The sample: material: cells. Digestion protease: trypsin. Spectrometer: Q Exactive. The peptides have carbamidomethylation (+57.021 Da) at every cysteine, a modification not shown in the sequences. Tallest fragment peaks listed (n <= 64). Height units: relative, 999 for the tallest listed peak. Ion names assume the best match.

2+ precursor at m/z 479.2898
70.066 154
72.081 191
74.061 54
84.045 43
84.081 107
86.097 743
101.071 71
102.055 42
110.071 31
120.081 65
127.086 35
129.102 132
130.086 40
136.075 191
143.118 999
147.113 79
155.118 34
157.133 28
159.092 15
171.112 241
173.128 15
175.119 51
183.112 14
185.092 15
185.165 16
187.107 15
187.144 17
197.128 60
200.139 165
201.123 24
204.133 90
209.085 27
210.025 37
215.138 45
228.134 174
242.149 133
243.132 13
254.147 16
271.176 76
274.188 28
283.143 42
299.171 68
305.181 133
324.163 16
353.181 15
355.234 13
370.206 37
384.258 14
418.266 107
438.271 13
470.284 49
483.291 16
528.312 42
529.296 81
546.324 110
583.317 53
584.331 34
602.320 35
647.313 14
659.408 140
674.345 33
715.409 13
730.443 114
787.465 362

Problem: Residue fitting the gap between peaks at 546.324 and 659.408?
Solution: Gap: 113.084 | Match: leucine or isoleucine (L/I) | Residue mass: 113.084

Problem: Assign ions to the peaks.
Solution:
74.061  imm T
84.045  imm Q-NH3
84.081  imm K-NH3
86.097  imm L/I
101.071  imm Q
129.102  y1-H2O
130.086  y1-NH3
143.118  a2
147.113  y1
171.112  b2
187.107  y2-NH3
187.144  internal LT-CO
197.128  internal LT-H2O
200.139  a3
204.133  y2
215.138  internal LT
228.134  b3
242.149  internal IQ
271.176  a4
299.171  b4
305.181  y3
355.234  internal IQL
370.206  internal GAIQ
418.266  y4
470.284  prec-H2O^2
528.312  y5-H2O
529.296  y5-NH3
546.324  y5
659.408  y6
730.443  y7
787.465  y8

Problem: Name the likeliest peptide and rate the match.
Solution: GLGAIQLTGK, 0.99

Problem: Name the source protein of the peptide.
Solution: Large ribosomal subunit protein bL9 (rplI, A0A9R0P9W5), residues 75 to 84.

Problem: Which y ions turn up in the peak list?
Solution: y1, y2, y3, y4, y5, y6, y7 and y8.

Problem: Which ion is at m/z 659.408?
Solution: m/z 659.408 is due to y6, that is, the last 6 residues (IQLTGK), charge 1+.